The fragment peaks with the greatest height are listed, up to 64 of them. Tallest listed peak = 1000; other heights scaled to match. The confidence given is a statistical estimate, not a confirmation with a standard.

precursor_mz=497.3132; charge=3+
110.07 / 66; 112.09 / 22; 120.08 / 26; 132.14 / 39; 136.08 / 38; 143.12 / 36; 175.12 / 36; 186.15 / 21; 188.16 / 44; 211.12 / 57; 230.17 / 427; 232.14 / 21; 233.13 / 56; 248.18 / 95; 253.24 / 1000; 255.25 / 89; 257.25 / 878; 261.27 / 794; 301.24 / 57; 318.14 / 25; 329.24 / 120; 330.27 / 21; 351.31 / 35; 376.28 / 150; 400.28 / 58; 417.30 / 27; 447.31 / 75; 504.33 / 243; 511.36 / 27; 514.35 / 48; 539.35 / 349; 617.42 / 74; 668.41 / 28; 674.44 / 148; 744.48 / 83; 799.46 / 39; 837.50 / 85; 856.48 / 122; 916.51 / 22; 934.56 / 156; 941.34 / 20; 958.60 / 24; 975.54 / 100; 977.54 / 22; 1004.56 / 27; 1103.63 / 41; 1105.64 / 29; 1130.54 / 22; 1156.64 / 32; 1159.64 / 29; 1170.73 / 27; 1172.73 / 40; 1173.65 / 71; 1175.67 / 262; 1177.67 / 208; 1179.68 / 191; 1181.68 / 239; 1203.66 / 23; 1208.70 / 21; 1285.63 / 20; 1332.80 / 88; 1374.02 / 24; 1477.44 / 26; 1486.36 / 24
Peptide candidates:
#1 [TMT6plex]-VARPYGLGAK[TMT6plex] - 0.99
Bond coverage: 9 of 9 | Order not fixed by the main ion series: none
What each peak is:
110.07 / 66 "none"; 112.09 / 22 "R-NH3 immonium"; 120.08 / 26 "none"; 132.14 / 39 "none"; 136.08 / 38 "Y immonium"; 143.12 / 36 "none"; 175.12 / 36 "none"; 186.15 / 21 "none"; 188.16 / 44 "none"; 211.12 / 57 "none"; 230.17 / 427 "intact tag"; 232.14 / 21 "none"; 233.13 / 56 "none"; 248.18 / 95 "none"; 253.24 / 1000 "none"; 255.25 / 89 "none"; 257.25 / 878 "none"; 261.27 / 794 "none"; 301.24 / 57 "a1"; 318.14 / 25 "internal-PYG"; 329.24 / 120 "b1"; 330.27 / 21 "none"; 351.31 / 35 "none"; 376.28 / 150 "y1"; 400.28 / 58 "b2"; 417.30 / 27 "none"; 447.31 / 75 "y2"; 504.33 / 243 "y3"; 511.36 / 27 "none"; 514.35 / 48 "none"; 539.35 / 349 "b3-NH3"; 617.42 / 74 "y4"; 668.41 / 28 "none"; 674.44 / 148 "y5"; 744.48 / 83 "none"; 799.46 / 39 "b5-NH3"; 837.50 / 85 "y6"; 856.48 / 122 "b6-NH3"; 916.51 / 22 "none"; 934.56 / 156 "y7"; 941.34 / 20 "none"; 958.60 / 24 "none"; 975.54 / 100 "none"; 977.54 / 22 "none"; 1004.56 / 27 "none"; 1103.63 / 41 "none"; 1105.64 / 29 "none"; 1130.54 / 22 "none"; 1156.64 / 32 "none"; 1159.64 / 29 "none"; 1170.73 / 27 "none"; 1172.73 / 40 "none"; 1173.65 / 71 "none"; 1175.67 / 262 "none"; 1177.67 / 208 "none"; 1179.68 / 191 "none"; 1181.68 / 239 "none"; 1203.66 / 23 "none"; 1208.70 / 21 "none"; 1285.63 / 20 "none"; 1332.80 / 88 "none"; 1374.02 / 24 "none"; 1477.44 / 26 "none"; 1486.36 / 24 "none"

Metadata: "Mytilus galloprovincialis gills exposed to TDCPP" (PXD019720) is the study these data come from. Source organism: Mytilus galloprovincialis. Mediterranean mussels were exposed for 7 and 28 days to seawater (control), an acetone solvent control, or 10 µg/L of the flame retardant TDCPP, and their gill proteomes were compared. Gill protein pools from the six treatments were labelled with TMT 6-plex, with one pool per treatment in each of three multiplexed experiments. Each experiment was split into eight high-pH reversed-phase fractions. Recorded for this sample: run type: fraction series; material: gills; mixed conditions: control, solvent control (acetone) and TDCPP 10 µg/L at 7 and 28 days; extract: high pH reversed-phase peptide fraction; fraction: fraction 8. Proteolysis was carried out with trypsin. Mass spectrometer: LTQ Orbitrap Elite.